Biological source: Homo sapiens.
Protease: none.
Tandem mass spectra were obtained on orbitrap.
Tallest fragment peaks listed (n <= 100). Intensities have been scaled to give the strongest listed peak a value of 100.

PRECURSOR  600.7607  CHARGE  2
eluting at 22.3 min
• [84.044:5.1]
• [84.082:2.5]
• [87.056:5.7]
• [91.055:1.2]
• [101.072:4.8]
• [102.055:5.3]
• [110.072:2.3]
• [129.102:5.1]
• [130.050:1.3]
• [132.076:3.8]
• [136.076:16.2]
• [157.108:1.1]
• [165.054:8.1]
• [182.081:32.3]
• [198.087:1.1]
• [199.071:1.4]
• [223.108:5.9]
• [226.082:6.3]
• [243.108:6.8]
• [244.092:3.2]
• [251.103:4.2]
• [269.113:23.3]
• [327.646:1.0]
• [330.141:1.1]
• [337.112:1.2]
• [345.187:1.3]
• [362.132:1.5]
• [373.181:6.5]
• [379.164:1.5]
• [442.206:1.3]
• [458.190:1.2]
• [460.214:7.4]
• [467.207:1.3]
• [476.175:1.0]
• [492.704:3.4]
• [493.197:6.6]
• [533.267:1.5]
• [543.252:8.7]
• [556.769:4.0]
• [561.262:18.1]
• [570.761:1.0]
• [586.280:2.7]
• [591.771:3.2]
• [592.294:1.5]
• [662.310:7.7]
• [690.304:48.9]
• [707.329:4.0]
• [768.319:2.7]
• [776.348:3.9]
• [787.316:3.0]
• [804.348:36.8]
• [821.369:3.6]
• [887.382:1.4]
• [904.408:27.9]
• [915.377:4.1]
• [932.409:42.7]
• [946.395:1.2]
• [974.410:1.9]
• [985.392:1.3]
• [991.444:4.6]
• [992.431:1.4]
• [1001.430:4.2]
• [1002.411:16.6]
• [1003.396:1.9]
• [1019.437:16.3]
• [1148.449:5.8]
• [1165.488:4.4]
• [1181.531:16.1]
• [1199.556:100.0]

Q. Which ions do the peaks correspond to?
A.
y1	182.081
y2	269.113
b3	373.181
b4	460.214
b5	561.262
b6	690.304
b7	804.348
b8	932.409
b9	1019.437
y2-H2O	251.103
y3-H2O	379.164
b4-H2O	442.206
b5-H2O	543.252
b7-NH3	787.316
b8-NH3	915.377
b8-NH3++	458.190
b9-H2O	1001.430
b9-NH3	1002.411
a3	345.187
a5	533.267
a6	662.310
a7	776.348
a8	904.408
a9	991.444
int. EN-H2O	226.082
int. NQ	243.108
int. EN	244.092
int. NQS	330.141
E-H2O immonium	84.044
N immonium	87.056
Q immonium	101.072
E immonium	102.055
Y immonium	136.076

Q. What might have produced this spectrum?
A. RSESTENQSY
Chance of being right: 0.99
Next best: none in contention

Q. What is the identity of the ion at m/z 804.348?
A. It is b7 at m/z 804.348: the first 7 residues (RSESTEN), charge 1+.

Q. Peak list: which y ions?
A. y1 and y2.

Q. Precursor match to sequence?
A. Against the calculated m/z of 600.7600, the error is +1.2 ppm.

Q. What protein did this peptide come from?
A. Erbin (ERBIN, Q96RT1), residues 1012 to 1021.